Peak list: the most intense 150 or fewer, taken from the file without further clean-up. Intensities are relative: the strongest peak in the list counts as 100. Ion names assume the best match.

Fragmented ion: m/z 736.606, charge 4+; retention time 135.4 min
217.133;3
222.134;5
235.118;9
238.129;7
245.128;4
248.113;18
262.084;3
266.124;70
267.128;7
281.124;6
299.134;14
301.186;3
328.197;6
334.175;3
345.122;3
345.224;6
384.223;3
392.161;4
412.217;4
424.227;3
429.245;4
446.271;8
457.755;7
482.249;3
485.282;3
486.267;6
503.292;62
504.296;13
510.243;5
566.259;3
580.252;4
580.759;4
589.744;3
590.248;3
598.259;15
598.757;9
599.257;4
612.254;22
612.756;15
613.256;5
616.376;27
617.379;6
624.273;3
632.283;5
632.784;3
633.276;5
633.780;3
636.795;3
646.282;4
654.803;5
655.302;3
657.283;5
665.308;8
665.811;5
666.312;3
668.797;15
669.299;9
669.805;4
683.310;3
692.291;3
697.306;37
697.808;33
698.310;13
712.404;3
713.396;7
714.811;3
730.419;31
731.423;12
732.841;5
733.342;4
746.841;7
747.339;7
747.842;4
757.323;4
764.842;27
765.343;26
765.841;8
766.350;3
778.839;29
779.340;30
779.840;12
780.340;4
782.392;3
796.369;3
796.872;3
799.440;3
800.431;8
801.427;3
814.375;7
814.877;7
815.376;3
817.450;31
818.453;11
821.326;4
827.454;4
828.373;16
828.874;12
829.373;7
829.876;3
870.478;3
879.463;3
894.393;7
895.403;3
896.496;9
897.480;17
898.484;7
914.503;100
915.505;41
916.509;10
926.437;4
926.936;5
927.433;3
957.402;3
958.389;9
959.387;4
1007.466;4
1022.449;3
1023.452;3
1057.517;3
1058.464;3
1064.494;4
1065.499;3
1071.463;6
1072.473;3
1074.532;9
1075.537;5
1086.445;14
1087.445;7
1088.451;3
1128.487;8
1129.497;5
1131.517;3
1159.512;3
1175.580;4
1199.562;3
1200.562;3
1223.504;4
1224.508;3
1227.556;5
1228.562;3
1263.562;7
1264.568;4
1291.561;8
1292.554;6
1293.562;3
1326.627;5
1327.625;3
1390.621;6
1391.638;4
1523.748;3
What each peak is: y3 +GLR (345.22); y4 +T (446.27); y5 +G (503.29); y6 +L (616.38); y7 +N (730.42); y8 +S (817.45); y9 +P (914.50); y9²⁺ (457.76); y10 +C(+57.02) (1074.53); y11 +T (1175.58); b3 +AGH (266.12); b5 +PF (510.24); b6 +M(+15.99) (657.28); b8 +WN (957.40); b9 +E (1086.45); b10 +H (1223.50); b10²⁺ (612.25); b11²⁺ +L (668.80); b12²⁺ +G (697.31); b13²⁺ +Y (778.84); b14²⁺ +V (828.37); b21³⁺ (814.38); y3-NH3 (328.20); y4-NH3 (429.25); y5-H2O (485.28); y5-NH3 (486.27); y7-H2O (712.40); y7-NH3 (713.40); y8-H2O (799.44); y8-NH3 (800.43); y9-H2O (896.50); y9-NH3 (897.48); b3-H2O (248.11); b9-CH4SO (1022.45); b16-H2O²⁺ (926.44); a3 (238.13); a5 (482.25); internal PF-CO (217.13); internal HP (235.12); internal PF (245.13); internal TC(+57.02) (262.08); internal PSN-H2O (281.12); internal PSN (299.13); internal LGY (334.18); internal C(+57.02)PS (345.12); internal PFM(+15.99) (392.16); internal PSNL (412.22); internal PFM(+15.99)WNE (821.33); b3 M+1 (267.13); y5 M+1 (504.30); b10²⁺ M+1 (612.76); b10²⁺ M+2 (613.26); y6 M+1 (617.38); b11²⁺ M+1 (669.30); b11²⁺ M+2 (669.81); b12²⁺ M+1 (697.81); b12²⁺ M+2 (698.31); y7 M+1 (731.42); b13²⁺ M+1 (779.34); b13²⁺ M+2 (779.84); b13²⁺ M+3 (780.34); y8-NH3 M+1 (801.43); y8 M+1 (818.45); b14²⁺ M+1 (828.87); b14²⁺ M+2 (829.37); b14²⁺ M+3 (829.88); y9-NH3 M+1 (898.48); y9 M+1 (915.51); y9 M+2 (916.51); b16-H2O²⁺ M+1 (926.94); b16-H2O²⁺ M+2 (927.43); b9-CH4SO M+1 (1023.45); y10 M+1 (1075.54); b9 M+1 (1087.45); b9 M+2 (1088.45); b10 M+1 (1224.51)
Suggested sequence: AGHPFM(+15.99)WNEHLGYVLTC(+57.02)PSNLGTGLR
Probability correct: 0.99
Monoisotopic mass: 2942.3956 Da; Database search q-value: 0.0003; From protein: Creatine kinase M-type (Ckm, P07310); Protein positions: 267-292; Organism: Mus musculus; Order not shown by the fragments: A1-H3, P4-F5, W7-N8, G24-R26

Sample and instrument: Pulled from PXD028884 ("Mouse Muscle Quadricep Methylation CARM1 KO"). Sample: Mus musculus. Recorded for this sample: material: quadriceps muscle; genotype: CARM1 muscle knockout; extract: monomethyl arginine immunoaffinity enrichment. The peptides result from digestion with trypsin. MS2 spectra: HCD, acquired on Q Exactive HF.